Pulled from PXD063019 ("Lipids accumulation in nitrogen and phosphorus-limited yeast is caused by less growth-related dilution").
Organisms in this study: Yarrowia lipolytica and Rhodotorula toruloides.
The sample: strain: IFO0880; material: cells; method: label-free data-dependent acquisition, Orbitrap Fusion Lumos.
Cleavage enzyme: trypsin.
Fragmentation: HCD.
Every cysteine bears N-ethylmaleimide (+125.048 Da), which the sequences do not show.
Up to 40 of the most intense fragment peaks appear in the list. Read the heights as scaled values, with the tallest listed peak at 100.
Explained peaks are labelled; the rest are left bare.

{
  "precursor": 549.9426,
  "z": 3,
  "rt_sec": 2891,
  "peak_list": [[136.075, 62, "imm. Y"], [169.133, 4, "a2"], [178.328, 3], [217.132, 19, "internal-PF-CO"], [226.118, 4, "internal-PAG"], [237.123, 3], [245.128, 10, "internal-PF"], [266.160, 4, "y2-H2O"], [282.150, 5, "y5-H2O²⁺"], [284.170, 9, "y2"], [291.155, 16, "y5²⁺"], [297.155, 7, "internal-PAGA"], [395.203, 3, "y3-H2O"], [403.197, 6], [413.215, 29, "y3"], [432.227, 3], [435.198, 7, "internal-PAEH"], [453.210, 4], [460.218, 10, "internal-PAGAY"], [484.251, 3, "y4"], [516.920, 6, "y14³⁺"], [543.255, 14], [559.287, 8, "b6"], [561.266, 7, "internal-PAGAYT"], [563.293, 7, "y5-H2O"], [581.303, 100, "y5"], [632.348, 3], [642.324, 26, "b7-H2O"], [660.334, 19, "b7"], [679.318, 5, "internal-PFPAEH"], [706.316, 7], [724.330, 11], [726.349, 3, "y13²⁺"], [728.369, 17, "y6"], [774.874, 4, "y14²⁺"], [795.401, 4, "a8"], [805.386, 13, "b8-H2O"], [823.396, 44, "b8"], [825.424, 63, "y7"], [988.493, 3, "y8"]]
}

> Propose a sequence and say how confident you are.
{"VPAGAYTYPFPAEHK": "99%"}